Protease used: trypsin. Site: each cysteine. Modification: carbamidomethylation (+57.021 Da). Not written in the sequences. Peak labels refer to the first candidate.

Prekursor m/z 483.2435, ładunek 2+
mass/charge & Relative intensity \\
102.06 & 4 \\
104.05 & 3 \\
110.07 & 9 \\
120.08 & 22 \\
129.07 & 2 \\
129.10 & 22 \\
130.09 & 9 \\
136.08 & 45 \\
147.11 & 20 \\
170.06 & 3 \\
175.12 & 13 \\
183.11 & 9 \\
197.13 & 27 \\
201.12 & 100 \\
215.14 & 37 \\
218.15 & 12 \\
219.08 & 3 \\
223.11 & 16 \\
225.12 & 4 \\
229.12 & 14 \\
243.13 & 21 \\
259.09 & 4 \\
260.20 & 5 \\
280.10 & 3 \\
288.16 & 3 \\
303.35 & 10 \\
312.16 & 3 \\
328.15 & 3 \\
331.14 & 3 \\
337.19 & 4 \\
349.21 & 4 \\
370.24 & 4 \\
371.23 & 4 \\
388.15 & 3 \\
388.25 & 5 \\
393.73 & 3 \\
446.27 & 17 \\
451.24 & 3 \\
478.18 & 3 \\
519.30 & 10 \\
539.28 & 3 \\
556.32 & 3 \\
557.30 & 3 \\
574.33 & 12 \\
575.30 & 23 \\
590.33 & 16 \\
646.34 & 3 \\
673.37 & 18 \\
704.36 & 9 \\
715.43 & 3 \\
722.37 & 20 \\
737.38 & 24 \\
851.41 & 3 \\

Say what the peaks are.
147.11: y1, 260.20: y2, 388.25: y3, 519.30: y4, 590.33: y5, 229.12: b2, 129.10: y1-H2O, 130.09: y1-NH3, 370.24: y3-H2O, 371.23: y3-NH3, 673.37: y6-CH4SO, 312.16: b3-CH4SO, 201.12: a2, 451.24: prec-CH4SO 2+, 331.14: internal AMQ, 478.18: internal M(+15.99)AMQ, 104.05: Imm-M

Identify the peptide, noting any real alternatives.
DIM(+15.99)AMQLK (99%)

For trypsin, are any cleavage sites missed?
Zero.